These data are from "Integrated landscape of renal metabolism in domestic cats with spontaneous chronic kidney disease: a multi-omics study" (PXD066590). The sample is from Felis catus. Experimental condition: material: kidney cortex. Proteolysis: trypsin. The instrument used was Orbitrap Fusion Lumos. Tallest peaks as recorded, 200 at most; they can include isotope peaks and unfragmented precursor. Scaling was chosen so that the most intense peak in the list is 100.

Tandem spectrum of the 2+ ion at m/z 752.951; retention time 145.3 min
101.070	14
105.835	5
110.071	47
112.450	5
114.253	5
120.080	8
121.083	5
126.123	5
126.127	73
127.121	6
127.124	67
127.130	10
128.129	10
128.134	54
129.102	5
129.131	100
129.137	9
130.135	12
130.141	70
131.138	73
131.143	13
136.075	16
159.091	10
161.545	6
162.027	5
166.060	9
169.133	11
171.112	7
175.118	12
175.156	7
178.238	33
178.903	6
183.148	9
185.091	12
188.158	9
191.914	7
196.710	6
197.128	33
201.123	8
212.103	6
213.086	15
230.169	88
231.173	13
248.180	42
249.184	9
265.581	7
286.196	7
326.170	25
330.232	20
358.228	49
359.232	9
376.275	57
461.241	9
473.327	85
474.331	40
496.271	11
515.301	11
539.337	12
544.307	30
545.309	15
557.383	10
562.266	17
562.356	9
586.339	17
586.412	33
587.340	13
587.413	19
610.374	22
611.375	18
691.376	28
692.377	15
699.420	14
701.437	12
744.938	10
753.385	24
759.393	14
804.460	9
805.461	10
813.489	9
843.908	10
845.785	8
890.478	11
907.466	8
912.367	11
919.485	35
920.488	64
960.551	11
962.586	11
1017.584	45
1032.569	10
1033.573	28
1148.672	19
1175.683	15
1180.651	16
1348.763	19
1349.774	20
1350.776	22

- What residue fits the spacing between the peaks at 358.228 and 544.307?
  The residue matching the gap of 186.079 is tryptophan (W), residue mass 186.079.

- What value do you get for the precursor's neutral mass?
  Subtract 1.00728 from the m/z and multiply the result by 2: 1503.887 Da.

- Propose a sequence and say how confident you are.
  (+229.16)-QWFLDLPK(+229.16)
Posterior probability: 99%

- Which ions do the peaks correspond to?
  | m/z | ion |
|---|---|
| 129.131 | reporter |
| 230.169 | cleaved tag |
| 473.327 | y2 |
| 131.138 | reporter |
| 126.127 | reporter |
| 130.141 | reporter |
| 127.124 | reporter |
| 376.275 | y1 |
| 128.134 | reporter |
| 358.228 | b1 |
| 474.331 | y2 M+1 |
| 919.485 | b5 |
| 586.412 | y3 |
| 544.307 | b2 |
| 691.376 | b3 |
| 326.170 | int. DLP |
| 330.232 | a1 |
| 587.413 | y3 M+1 |
| 562.266 | int. WFLD |
| 692.377 | b3 M+1 |
| 545.309 | b2 M+1 |
| 101.070 | imm. Q |
| 231.173 | cleaved tag M+1 |
| 131.143 | reporter |
| 701.437 | y4 |
| 130.135 | reporter |
| 128.129 | reporter |
| 159.091 | imm. W |
| 127.130 | reporter |
| 1032.569 | b6 |
| 129.137 | reporter |
| 359.232 | b1 M+1 |
| 804.460 | b4 |
| 120.080 | imm. F |
| 127.121 | reporter |
| 126.123 | reporter |

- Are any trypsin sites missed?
  No, none.

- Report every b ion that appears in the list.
  b1, b2, b3, b4, b5 and b6.

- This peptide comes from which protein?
  Aminopeptidase (ENPEP, A0ABI7YXB6), residues 943 to 950.